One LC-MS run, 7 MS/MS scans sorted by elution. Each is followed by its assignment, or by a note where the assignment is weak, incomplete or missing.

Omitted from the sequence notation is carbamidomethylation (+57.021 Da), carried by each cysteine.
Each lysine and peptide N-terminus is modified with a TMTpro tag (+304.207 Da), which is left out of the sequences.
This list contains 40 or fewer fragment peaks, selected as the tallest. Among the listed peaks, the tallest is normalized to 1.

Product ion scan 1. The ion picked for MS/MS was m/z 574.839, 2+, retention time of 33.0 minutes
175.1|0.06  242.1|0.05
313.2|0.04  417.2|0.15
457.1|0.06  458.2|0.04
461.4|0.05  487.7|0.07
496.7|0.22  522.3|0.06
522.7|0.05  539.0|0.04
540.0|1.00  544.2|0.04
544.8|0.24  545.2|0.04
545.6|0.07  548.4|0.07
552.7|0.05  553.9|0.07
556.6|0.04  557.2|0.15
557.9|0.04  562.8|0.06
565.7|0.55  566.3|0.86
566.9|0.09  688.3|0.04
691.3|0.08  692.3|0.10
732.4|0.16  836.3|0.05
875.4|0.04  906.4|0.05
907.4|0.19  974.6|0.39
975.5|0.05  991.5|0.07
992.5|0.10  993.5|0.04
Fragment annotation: no assignments
Top candidate: no peptide assigned

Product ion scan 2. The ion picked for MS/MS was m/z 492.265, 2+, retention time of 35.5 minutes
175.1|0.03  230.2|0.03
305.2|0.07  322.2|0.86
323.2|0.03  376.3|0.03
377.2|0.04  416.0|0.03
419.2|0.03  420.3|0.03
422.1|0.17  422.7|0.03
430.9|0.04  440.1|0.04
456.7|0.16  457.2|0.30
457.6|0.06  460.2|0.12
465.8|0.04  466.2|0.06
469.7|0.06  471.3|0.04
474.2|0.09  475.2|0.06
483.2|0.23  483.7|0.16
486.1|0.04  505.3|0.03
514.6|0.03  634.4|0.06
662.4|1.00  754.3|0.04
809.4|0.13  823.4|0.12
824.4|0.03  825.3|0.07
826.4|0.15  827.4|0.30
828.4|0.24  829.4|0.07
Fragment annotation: no assignments
Top candidate: unassigned

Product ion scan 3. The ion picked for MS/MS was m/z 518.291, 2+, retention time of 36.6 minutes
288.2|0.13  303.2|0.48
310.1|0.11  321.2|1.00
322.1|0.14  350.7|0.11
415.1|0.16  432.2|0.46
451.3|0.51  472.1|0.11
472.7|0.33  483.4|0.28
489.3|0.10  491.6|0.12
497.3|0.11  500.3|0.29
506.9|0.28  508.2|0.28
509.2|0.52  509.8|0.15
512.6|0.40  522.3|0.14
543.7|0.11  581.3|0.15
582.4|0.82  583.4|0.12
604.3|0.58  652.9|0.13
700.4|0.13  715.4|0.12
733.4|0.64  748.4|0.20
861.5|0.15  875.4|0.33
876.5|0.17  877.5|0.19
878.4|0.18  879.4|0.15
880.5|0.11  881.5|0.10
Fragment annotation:
303.2  y3
432.2  y4
489.3  y5
604.3  b3
733.4  b4
861.5  b6
715.4  b4-H2O
509.2  parent-H2O(2+)
Top candidate: ELGEAGR
Probability correct: 0.35
Lower-ranked matches: AEVEAGR 0.20
The fragments do not clearly separate these candidates.

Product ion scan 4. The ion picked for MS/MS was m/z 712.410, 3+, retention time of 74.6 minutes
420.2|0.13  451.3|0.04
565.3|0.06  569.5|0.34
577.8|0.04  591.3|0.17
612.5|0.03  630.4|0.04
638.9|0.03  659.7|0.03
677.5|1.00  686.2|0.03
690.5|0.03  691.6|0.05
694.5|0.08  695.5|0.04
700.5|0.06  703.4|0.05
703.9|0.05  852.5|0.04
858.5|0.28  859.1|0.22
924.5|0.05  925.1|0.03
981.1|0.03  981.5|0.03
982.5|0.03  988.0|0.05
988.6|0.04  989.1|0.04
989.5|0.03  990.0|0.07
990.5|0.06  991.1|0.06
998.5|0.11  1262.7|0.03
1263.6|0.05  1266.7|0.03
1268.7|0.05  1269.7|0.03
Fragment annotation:
852.5  y8
569.5  y10(2+)
858.5  y16(2+)
420.2  b1
630.4  b3
998.5  b7
924.5  b15(2+)
981.1  b16(2+)
1266.7  b9-NH3
Top candidate: DPLPVGDERPTGPLVLR
Probability correct: 0.90
PTMs: only the fixed ones
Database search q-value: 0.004

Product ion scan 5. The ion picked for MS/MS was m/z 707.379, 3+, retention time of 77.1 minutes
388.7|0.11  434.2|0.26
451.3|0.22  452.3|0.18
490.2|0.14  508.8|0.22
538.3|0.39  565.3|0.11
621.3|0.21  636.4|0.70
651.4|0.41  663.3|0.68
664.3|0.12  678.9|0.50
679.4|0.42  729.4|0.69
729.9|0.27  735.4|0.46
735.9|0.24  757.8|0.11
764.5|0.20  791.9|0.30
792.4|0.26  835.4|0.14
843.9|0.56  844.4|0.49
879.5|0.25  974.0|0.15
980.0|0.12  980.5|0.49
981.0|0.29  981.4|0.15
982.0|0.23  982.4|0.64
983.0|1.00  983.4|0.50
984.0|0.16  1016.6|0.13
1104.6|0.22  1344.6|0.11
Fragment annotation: no assignments
Top candidate: unassigned

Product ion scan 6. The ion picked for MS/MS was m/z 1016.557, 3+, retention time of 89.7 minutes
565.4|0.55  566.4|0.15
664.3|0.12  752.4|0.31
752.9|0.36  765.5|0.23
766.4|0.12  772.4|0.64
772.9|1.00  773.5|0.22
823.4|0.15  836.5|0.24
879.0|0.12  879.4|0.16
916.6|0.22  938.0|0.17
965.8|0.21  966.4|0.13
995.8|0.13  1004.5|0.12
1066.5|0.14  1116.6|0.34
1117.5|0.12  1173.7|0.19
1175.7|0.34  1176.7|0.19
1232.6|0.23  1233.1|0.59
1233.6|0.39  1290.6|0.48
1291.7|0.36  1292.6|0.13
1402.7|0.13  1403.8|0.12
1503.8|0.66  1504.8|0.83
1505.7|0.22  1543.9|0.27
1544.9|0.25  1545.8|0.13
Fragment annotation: no assignments
Top candidate: not identified

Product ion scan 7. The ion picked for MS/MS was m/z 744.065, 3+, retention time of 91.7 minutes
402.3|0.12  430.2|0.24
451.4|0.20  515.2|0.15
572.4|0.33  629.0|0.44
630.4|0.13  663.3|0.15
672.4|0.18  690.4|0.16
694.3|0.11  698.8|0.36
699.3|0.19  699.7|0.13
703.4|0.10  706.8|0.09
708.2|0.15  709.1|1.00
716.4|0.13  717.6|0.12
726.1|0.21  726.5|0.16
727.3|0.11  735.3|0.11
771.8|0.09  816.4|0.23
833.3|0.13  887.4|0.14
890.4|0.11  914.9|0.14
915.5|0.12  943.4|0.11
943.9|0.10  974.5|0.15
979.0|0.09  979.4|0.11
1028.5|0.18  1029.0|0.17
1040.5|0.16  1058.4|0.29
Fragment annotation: no assignments
Top candidate: no peptide assigned

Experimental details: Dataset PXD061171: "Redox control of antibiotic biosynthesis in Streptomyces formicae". Origin (species): Streptomyces formicae. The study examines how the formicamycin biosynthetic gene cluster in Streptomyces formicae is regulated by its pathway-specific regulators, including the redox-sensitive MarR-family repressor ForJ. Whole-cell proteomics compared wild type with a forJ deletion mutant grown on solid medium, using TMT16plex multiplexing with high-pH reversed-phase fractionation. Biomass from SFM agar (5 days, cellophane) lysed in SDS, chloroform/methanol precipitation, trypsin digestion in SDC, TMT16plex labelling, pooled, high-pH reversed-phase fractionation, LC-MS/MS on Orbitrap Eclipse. Conditions of this sample: material: whole-cell biomass; medium: SFM agar; time: 5 days growth. The digestion used trypsin. MS2 spectra: CID, acquired on Orbitrap Eclipse. Expect fragment mass errors of up to 0.5 m/z.